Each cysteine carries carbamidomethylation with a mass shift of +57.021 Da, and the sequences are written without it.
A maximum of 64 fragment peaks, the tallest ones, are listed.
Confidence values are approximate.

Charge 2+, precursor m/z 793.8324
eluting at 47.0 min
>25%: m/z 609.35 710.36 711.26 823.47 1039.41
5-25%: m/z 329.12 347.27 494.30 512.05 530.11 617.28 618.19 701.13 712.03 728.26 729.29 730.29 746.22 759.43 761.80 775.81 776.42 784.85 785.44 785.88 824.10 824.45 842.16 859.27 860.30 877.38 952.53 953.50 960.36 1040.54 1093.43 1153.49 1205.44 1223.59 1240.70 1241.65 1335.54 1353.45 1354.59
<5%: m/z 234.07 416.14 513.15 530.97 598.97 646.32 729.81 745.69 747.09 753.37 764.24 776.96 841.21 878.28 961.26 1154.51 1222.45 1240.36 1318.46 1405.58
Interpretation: EGCSNSEITDM(+15.99)ISK
Match confidence: near certain
Close rivals: n/a
Modified residues: oxidation on M11
Backbone bonds with an ion: 11 of 13
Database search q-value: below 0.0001
Taxon: Prymnesium parvum
Labelled peaks:
mz,ion
234.07,y2
329.12,b3-H2O
347.27,y3
416.14,b4-H2O
494.30,y4
530.11,b5-H2O
530.97,b5-H2O iso1
609.35,y5
617.28,b6-H2O
618.19,b6-NH3
701.13,y12++
710.36,y6
711.26,y6 iso1
746.22,b7-H2O
747.09,b7-H2O iso1
764.24,b7
784.85,parent-H2O++
823.47,y7
859.27,b8-H2O
860.30,b8-H2O iso1
877.38,b8
878.28,b8 iso1
952.53,y8
953.50,y8 iso1
960.36,b9-H2O
961.26,b9-H2O iso1
1039.41,y9
1040.54,y9 iso1
1093.43,b10
1153.49,y10
1154.51,y10 iso1
1222.45,b11-H2O
1240.36,b11
1240.70,y11
1241.65,y11 iso1
1335.54,b12-H2O
1353.45,b12
1354.59,b12 iso1

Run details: Sample species: Prymnesium parvum. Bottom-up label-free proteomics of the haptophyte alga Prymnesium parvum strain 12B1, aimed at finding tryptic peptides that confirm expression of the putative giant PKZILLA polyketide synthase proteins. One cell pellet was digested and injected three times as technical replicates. The digestion used trypsin. For these measurements the instrument was Orbitrap Fusion and fragmentation was done by CID. Fragment tolerance: 0.5 m/z.